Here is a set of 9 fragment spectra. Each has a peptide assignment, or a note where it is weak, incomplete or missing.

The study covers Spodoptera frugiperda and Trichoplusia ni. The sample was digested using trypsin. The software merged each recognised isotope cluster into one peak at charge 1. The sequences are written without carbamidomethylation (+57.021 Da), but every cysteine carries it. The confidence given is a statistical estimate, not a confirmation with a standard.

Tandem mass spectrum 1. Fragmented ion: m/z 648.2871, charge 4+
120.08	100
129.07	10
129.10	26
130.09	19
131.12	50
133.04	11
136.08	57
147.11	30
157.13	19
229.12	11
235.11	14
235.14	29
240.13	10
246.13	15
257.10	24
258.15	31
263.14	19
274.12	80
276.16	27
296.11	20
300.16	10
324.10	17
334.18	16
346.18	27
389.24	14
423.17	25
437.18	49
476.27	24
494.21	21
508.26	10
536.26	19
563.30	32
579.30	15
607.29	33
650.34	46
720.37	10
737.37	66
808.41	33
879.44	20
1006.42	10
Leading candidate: LCYVALDFEQEM(ox)ATAASSSSLEK with an aluminium ion in place of three protons (+23.958 Da) (unlocalised), 90%
Annotated peaks:
120.08	100	imm(F)
129.07	10	unassigned
129.10	26	y1-H2O
130.09	19	y1-NH3
131.12	50	unassigned
133.04	11	imm(C(cam))
136.08	57	imm(Y)
147.11	30	y1
157.13	19	unassigned
229.12	11	unassigned
235.11	14	unassigned
235.14	29	internal-YV-CO
240.13	10	unassigned
246.13	15	a2
257.10	24	unassigned
258.15	31	y2-H2O
263.14	19	internal-YV
274.12	80	b2
276.16	27	y2
296.11	20	internal-CY-CO
300.16	10	unassigned
324.10	17	internal-CY
334.18	16	internal-YVA
346.18	27	unassigned
389.24	14	y3
423.17	25	internal-CYV
437.18	49	b3
476.27	24	y4
494.21	21	internal-CYVA
508.26	10	a4
536.26	19	b4
563.30	32	y5
579.30	15	a5
607.29	33	b5
650.34	46	y6
720.37	10	b6
737.37	66	y7
808.41	33	y8
879.44	20	y9
1006.42	10	b8

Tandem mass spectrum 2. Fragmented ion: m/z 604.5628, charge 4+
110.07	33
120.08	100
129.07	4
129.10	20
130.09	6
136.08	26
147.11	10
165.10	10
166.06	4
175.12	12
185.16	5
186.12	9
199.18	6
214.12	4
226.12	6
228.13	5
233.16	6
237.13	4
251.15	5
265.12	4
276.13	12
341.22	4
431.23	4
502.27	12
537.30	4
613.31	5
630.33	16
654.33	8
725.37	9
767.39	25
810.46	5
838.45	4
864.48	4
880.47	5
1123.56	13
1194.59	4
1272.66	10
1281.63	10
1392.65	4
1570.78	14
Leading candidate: AGFINVDKPSNPSSHEVVSW(kyn)IK, 35%
Annotated peaks:
110.07	33	imm(H)
120.08	100	imm(F)
129.07	4	b2
129.10	20	y1-H2O
130.09	6	y1-NH3
136.08	26	unassigned
147.11	10	y1
165.10	10	unassigned
166.06	4	unassigned
175.12	12	unassigned
185.16	5	unassigned
186.12	9	internal-NV-CO
199.18	6	unassigned
214.12	4	internal-NV
226.12	6	unassigned
228.13	5	internal-IN
233.16	6	unassigned
237.13	4	unassigned
251.15	5	unassigned
265.12	4	unassigned
276.13	12	b3
341.22	4	unassigned
431.23	4	unassigned
502.27	12	unassigned
537.30	4	y4
613.31	5	unassigned
630.33	16	unassigned
654.33	8	unassigned
725.37	9	unassigned
767.39	25	unassigned
810.46	5	unassigned
838.45	4	unassigned
864.48	4	y7
880.47	5	unassigned
1123.56	13	unassigned
1194.59	4	unassigned
1272.66	10	y11
1281.63	10	unassigned
1392.65	4	unassigned
1570.78	14	y14

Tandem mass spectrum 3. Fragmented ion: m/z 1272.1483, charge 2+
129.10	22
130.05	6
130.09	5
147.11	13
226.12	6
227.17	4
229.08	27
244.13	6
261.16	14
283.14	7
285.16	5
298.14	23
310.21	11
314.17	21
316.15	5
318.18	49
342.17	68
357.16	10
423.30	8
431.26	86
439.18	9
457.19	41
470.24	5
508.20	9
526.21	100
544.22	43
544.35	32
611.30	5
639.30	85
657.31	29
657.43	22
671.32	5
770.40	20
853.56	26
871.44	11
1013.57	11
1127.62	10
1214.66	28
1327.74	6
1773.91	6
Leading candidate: (fo)-AELDSLLTDETLSNCPVLILGNK, 90%
Annotated peaks:
129.10	22	y1-H2O
130.05	6	unassigned
130.09	5	y1-NH3
147.11	13	y1
226.12	6	unassigned
227.17	4	internal-LL
229.08	27	b2
244.13	6	y2-NH3
261.16	14	y2
283.14	7	unassigned
285.16	5	internal-LGN
298.14	23	internal-LDS-H2O
310.21	11	internal-PVL
314.17	21	a3
316.15	5	internal-LDS
318.18	49	y3
342.17	68	b3
357.16	10	internal-CPV
423.30	8	internal-PVLI
431.26	86	y4
439.18	9	b4-H2O
457.19	41	b4
470.24	5	internal-CPVL
508.20	9	unassigned
526.21	100	b5-H2O
544.22	43	b5
544.35	32	y5
611.30	5	unassigned
639.30	85	b6-H2O
657.31	29	b6
657.43	22	y6
671.32	5	unassigned
770.40	20	b7
853.56	26	y8
871.44	11	b8
1013.57	11	y9
1127.62	10	y10
1214.66	28	y11
1327.74	6	y12
1773.91	6	y16

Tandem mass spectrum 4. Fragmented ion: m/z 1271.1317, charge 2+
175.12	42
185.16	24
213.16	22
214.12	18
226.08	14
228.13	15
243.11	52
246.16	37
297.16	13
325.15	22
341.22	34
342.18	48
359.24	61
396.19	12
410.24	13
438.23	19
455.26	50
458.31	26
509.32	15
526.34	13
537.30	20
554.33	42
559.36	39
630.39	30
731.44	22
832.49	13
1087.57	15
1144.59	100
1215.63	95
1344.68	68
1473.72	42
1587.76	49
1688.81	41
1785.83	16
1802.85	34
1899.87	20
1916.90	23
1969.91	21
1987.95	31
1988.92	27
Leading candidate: LVQNVANNTNEEAGD(-h2o)GTTTATVLAR, 80%; or LVQNVANNTNEEAGDGT(-h2o)TTATVLAR, 10%
Too few site-determining ions to place the modification firmly.
Annotated peaks under the best match:
175.12	42	y1
185.16	24	a2
213.16	22	b2
214.12	18	internal-NV
226.08	14	internal-AGD(-h2o)
228.13	15	internal-VQ
243.11	52	internal-QN
246.16	37	y2
297.16	13	unassigned
325.15	22	unassigned
341.22	34	b3
342.18	48	internal-VQN
359.24	61	y3
396.19	12	unassigned
410.24	13	unassigned
438.23	19	b4-NH3
455.26	50	b4
458.31	26	y4
509.32	15	unassigned
526.34	13	unassigned
537.30	20	b5-NH3
554.33	42	b5
559.36	39	y5
630.39	30	y6
731.44	22	y7
832.49	13	y8
1087.57	15	y11
1144.59	100	y12
1215.63	95	y13
1344.68	68	y14
1473.72	42	y15
1587.76	49	y16
1688.81	41	y17
1785.83	16	y18-NH3
1802.85	34	y18
1899.87	20	y19-NH3
1916.90	23	y19
1969.91	21	y20-H2O
1987.95	31	y20
1988.92	27	unassigned

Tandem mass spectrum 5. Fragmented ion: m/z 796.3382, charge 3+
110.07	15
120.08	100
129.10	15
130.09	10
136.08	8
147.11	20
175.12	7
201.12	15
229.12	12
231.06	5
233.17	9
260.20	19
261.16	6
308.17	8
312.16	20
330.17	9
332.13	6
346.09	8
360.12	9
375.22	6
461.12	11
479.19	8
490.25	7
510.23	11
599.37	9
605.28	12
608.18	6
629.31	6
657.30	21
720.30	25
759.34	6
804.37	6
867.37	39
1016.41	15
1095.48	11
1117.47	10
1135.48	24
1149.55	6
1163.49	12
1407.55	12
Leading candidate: AVHSDFFN(-nh3)DFEDLFDDDDLK, 75%
Annotated peaks:
110.07	15	imm(H)
120.08	100	imm(F)
129.10	15	y1-H2O
130.09	10	y1-NH3
136.08	8	unassigned
147.11	20	y1
175.12	7	unassigned
201.12	15	internal-DL-CO
229.12	12	internal-DL
231.06	5	internal-DD
233.17	9	internal-LF-CO
260.20	19	y2
261.16	6	internal-LF
308.17	8	b3
312.16	20	unassigned
330.17	9	unassigned
332.13	6	unassigned
346.09	8	internal-DDD
360.12	9	internal-FN(-nh3)D
375.22	6	y3
461.12	11	internal-DDDD
479.19	8	unassigned
490.25	7	y4
510.23	11	b5
599.37	9	unassigned
605.28	12	y5
608.18	6	unassigned
629.31	6	a6
657.30	21	b6
720.30	25	y6
759.34	6	unassigned
804.37	6	b7
867.37	39	y7
1016.41	15	b9
1095.48	11	y9
1117.47	10	unassigned
1135.48	24	a10
1149.55	6	unassigned
1163.49	12	b10
1407.55	12	b12

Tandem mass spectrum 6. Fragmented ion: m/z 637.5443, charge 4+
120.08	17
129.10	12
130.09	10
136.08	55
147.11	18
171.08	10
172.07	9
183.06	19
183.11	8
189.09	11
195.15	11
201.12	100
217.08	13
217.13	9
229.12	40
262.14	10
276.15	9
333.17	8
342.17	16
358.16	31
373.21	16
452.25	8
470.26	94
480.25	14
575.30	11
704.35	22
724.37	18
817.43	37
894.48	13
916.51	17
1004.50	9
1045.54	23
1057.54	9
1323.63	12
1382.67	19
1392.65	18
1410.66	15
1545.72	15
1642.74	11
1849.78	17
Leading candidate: GNTQVVVPFLTESYSSSQDPPEK, carrying a calcium ion in place of two protons (+37.947 Da) at an undetermined site, 40%
Annotated peaks:
120.08	17	imm(F)
129.10	12	y1-H2O
130.09	10	y1-NH3
136.08	55	imm(Y)
147.11	18	y1
171.08	10	unassigned
172.07	9	b2
183.06	19	unassigned
183.11	8	unassigned
189.09	11	unassigned
195.15	11	unassigned
201.12	100	unassigned
217.08	13	unassigned
217.13	9	unassigned
229.12	40	unassigned
262.14	10	unassigned
276.15	9	y2
333.17	8	unassigned
342.17	16	unassigned
358.16	31	unassigned
373.21	16	y3
452.25	8	y4-H2O
470.26	94	y4
480.25	14	unassigned
575.30	11	unassigned
704.35	22	unassigned
724.37	18	unassigned
817.43	37	unassigned
894.48	13	unassigned
916.51	17	unassigned
1004.50	9	unassigned
1045.54	23	unassigned
1057.54	9	unassigned
1323.63	12	b12
1382.67	19	a13
1392.65	18	b13-H2O
1410.66	15	b13
1545.72	15	unassigned
1642.74	11	b15-H2O
1849.78	17	y16

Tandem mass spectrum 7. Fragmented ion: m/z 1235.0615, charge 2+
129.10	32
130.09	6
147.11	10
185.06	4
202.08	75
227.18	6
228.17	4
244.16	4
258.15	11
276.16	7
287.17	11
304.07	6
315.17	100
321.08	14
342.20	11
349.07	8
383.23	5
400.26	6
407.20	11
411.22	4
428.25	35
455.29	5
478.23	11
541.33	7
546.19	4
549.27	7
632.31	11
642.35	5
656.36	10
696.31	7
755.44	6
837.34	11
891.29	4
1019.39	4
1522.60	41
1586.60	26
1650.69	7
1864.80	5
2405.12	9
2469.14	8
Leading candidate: SNIILDVKPW(diox)DDETDM(ox)AAMEK, 80%
Annotated peaks:
129.10	32	y1-H2O
130.09	6	y1-NH3
147.11	10	y1
185.06	4	b2-NH3
202.08	75	b2
227.18	6	internal-II
228.17	4	internal-VK
244.16	4	unassigned
258.15	11	y2-H2O
276.16	7	y2
287.17	11	a3
304.07	6	unassigned
315.17	100	b3
321.08	14	unassigned
342.20	11	internal-ILD
349.07	8	unassigned
383.23	5	unassigned
400.26	6	a4
407.20	11	y3
411.22	4	b4-NH3
428.25	35	b4
455.29	5	internal-IILD
478.23	11	y4
541.33	7	b5
546.19	4	internal-PW(diox)DD
549.27	7	y5
632.31	11	y6-CH4SO
642.35	5	unassigned
656.36	10	b6
696.31	7	y6
755.44	6	b7
837.34	11	unassigned
891.29	4	unassigned
1019.39	4	unassigned
1522.60	41	y13-CH4SO
1586.60	26	y13
1650.69	7	y14-CH4SO
1864.80	5	y16-CH4SO
2405.12	9	unassigned
2469.14	8	unassigned

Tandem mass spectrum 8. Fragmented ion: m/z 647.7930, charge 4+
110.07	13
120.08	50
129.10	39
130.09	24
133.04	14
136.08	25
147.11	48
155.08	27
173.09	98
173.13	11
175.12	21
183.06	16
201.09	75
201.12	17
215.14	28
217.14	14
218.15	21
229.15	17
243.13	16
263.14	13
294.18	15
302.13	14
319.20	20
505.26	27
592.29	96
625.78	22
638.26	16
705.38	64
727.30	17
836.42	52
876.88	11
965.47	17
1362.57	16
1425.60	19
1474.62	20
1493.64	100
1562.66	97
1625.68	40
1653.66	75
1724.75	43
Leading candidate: AEISDVANAILDGADCVMLSGETAK plus a calcium ion in place of two protons (+37.947 Da), site not determined, 40%
Annotated peaks:
110.07	13	unassigned
120.08	50	unassigned
129.10	39	y1-H2O
130.09	24	y1-NH3
133.04	14	imm(C(cam))
136.08	25	unassigned
147.11	48	y1
155.08	27	unassigned
173.09	98	a2
173.13	11	unassigned
175.12	21	unassigned
183.06	16	unassigned
201.09	75	b2
201.12	17	y2-NH3
215.14	28	internal-EI-CO
217.14	14	unassigned
218.15	21	y2
229.15	17	unassigned
243.13	16	internal-EI
263.14	13	unassigned
294.18	15	unassigned
302.13	14	internal-ETA
319.20	20	y3
505.26	27	y5
592.29	96	y6
625.78	22	unassigned
638.26	16	unassigned
705.38	64	y7
727.30	17	unassigned
836.42	52	y8
876.88	11	unassigned
965.47	17	unassigned
1362.57	16	unassigned
1425.60	19	unassigned
1474.62	20	unassigned
1493.64	100	b15
1562.66	97	unassigned
1625.68	40	a16
1653.66	75	b16
1724.75	43	unassigned

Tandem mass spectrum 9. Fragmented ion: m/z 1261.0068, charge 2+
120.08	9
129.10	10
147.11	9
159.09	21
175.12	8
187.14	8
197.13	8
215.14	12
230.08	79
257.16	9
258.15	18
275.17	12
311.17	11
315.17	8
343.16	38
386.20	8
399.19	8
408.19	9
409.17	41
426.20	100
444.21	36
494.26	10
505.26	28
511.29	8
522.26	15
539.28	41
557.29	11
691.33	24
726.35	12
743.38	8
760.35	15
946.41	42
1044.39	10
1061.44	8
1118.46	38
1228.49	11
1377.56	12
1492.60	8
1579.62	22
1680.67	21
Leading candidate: DNLTLWTSDMQGDGES(ph)GETEQK, 99%
Annotated peaks:
120.08	9	unassigned
129.10	10	y1-H2O
147.11	9	y1
159.09	21	imm(W)
175.12	8	unassigned
187.14	8	internal-LT-CO
197.13	8	internal-LT-H2O
215.14	12	internal-LT
230.08	79	b2
257.16	9	y2-H2O
258.15	18	y2-NH3
275.17	12	y2
311.17	11	unassigned
315.17	8	a3
343.16	38	b3
386.20	8	y3-H2O
399.19	8	unassigned
408.19	9	unassigned
409.17	41	unassigned
426.20	100	b4-H2O
444.21	36	b4
494.26	10	unassigned
505.26	28	y4
511.29	8	unassigned
522.26	15	unassigned
539.28	41	b5-H2O
557.29	11	b5
691.33	24	y6
726.35	12	b6-NH3
743.38	8	unassigned
760.35	15	y7-H3PO4
946.41	42	y9-H3PO4
1044.39	10	y9
1061.44	8	y10-H3PO4
1118.46	38	y11-H3PO4
1228.49	11	unassigned
1377.56	12	y13-H3PO4
1492.60	8	y14-H3PO4
1579.62	22	y15-H3PO4
1680.67	21	y16-H3PO4